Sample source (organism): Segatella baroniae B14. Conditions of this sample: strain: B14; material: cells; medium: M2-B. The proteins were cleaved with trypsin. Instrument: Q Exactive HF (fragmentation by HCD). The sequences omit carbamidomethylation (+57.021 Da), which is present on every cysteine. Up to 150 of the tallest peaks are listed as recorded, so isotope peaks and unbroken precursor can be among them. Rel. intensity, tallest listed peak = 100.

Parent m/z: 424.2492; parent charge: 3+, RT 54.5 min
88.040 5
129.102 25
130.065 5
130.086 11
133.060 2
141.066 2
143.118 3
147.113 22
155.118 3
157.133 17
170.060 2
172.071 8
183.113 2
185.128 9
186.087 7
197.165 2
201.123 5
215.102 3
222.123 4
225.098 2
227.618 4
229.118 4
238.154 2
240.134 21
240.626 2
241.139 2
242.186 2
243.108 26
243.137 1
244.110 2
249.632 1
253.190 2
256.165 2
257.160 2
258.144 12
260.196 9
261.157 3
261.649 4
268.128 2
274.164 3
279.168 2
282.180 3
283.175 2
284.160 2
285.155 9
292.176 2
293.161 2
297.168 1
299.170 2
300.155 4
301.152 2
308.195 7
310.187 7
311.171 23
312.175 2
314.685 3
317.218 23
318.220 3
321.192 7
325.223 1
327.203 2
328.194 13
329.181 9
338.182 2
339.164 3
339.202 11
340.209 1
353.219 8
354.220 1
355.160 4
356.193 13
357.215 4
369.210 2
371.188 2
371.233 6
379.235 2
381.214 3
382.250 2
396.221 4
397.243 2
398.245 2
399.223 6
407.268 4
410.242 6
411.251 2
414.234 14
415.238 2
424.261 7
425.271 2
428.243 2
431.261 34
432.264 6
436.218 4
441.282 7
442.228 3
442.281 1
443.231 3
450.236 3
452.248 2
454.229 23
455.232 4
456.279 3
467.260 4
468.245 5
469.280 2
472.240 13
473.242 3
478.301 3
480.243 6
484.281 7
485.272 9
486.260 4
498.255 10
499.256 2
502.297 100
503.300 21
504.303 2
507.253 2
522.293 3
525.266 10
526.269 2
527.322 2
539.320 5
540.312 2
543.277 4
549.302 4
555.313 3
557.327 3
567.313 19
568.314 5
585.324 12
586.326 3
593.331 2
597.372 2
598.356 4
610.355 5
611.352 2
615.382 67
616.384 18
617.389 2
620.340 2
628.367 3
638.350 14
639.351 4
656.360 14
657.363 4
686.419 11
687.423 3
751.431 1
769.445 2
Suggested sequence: EKVDLALANGLK
Confidence in the match: 99%
Modifications: none
Molecular formula: C56H99N15O18
Monoisotopic mass: 1269.7293 Da
Share of listed intensity explained: 70%
Protein: Triosephosphate isomerase (tpiA_2, D8DVS6)
Residues: 112-123
Species: Segatella baroniae
Peak assignments:
immonium D: 88.04
y1-H2O: 129.10
y1-NH3: 130.09
y1: 147.11
internal LA-CO: 157.13
internal NG: 172.07
internal LA: 185.13
internal AN: 186.09
internal DL-CO: 201.12
internal VD: 215.10
b4-H2O 2+: 227.62
internal DL: 229.12
b2-H2O: 240.13
b2-H2O 13C: 241.14
y2-H2O: 242.19
internal ANG: 243.11
y5-NH3 2+: 243.14
internal ANG 13C: 244.11
internal ALA: 256.17
b2: 258.14
y2: 260.20
b5-H2O 2+: 284.16
internal NGL: 285.16
internal LAN: 299.17
internal DLA: 300.16
y6 2+: 308.20
y3: 317.22
y3 13C: 318.22
b3-H2O: 339.20
b3-H2O 13C: 340.21
internal LANG: 356.19
b3: 357.22
internal VDLA: 399.22
y4-NH3: 414.23
y4-NH3 13C: 415.24
y4: 431.26
y4 13C: 432.26
b4-H2O: 454.23
b4-H2O 13C: 455.23
internal KVDL: 456.28
b4: 472.24
b4 13C: 473.24
y5-NH3: 485.27
y5: 502.30
y5 13C: 503.30
y5 13C2: 504.30
a5: 557.33
b5-H2O: 567.31
b5-H2O 13C: 568.31
b5: 585.32
b5 13C: 586.33
y6-NH3: 598.36
y6: 615.38
y6 13C: 616.38
y6 13C2: 617.39
a6: 628.37
b6-H2O: 638.35
b6-H2O 13C: 639.35
b6: 656.36
b6 13C: 657.36
y7: 686.42
y7 13C: 687.42
b7-H2O: 751.43
b7: 769.45